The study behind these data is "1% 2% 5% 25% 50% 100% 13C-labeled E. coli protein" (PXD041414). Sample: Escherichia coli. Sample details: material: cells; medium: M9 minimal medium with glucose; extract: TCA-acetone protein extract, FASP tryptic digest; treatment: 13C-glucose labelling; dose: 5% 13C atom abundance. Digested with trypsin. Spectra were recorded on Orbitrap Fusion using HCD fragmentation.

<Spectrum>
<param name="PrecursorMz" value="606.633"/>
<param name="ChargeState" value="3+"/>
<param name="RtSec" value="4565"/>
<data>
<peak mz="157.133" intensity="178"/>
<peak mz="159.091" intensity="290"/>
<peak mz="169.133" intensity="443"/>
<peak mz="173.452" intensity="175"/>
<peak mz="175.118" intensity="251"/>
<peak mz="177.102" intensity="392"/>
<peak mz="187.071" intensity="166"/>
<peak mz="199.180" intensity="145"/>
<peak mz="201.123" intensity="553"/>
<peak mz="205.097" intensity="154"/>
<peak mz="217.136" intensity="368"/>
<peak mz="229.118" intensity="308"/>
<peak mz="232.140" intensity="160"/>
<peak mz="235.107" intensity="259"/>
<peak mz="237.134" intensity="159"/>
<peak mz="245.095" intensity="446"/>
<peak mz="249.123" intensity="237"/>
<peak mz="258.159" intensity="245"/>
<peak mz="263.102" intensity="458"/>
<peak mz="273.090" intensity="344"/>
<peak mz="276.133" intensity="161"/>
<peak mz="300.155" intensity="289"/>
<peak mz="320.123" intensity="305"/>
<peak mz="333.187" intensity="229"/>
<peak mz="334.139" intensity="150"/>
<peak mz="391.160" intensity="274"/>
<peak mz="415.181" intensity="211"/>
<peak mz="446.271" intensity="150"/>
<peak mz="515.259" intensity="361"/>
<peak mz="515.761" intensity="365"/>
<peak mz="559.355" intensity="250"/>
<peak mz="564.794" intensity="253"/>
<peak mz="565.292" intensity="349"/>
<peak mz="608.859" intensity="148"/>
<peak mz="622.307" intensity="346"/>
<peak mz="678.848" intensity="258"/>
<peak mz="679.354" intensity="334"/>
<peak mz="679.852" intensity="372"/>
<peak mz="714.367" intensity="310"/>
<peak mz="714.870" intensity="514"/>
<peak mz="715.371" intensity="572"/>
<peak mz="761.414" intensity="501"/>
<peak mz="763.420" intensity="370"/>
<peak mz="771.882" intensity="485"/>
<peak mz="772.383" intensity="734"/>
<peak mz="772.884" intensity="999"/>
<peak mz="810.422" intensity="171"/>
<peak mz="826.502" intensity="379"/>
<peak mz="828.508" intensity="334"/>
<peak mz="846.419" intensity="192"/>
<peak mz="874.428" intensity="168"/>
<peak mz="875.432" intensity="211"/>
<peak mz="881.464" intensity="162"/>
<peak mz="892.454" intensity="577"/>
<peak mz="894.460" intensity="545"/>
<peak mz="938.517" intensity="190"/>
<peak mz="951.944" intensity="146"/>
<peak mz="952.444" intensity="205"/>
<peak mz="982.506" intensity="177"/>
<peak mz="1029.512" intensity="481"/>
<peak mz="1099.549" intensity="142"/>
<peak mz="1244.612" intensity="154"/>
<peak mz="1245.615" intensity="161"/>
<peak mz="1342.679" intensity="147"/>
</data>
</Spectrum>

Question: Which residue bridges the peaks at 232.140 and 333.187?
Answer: The spacing comes out at 101.047. That corresponds to threonine (T), residue mass 101.048.

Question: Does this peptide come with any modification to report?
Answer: No modification to report.

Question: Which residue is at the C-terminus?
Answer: Arginine [R].

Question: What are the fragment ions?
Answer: 175.118 -> y1; 232.140 -> y2; 333.187 -> y3; 446.271 -> y4; 559.355 -> y5; 761.414 -> y7; 892.454 -> y8; 1029.512 -> y9; 515.259 -> y9 2+; 564.794 -> y10 2+; 622.307 -> y11 2+; 678.848 -> y12 2+; 714.367 -> y13 2+; 771.882 -> y14 2+; 276.133 -> b3; 391.160 -> b4; 875.432 -> y8-NH3; 300.155 -> internal DAI; 320.123 -> internal GFD; 334.139 -> internal FDA; 415.181 -> internal DAID; 515.761 -> y9 2+ isotope; 565.292 -> y10 2+ isotope; 679.354 -> y12 2+ isotope; 679.852 -> y12 2+ 2nd isotope; 714.870 -> y13 2+ isotope; 715.371 -> y13 2+ 2nd isotope; 772.383 -> y14 2+ isotope; 772.884 -> y14 2+ 2nd isotope

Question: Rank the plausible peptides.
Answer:
1) AGFDAIDVHMSDLLTGR (very strong, 99%)

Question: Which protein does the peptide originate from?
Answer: Phosphoribosylformylglycinamidine synthase (purL, P15254), residues 1063 to 1079.

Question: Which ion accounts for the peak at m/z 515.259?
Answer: Ion: y9 2+. m/z: 515.259. Corresponds to the last 9 residues (HMSDLLTGR), charge 2+.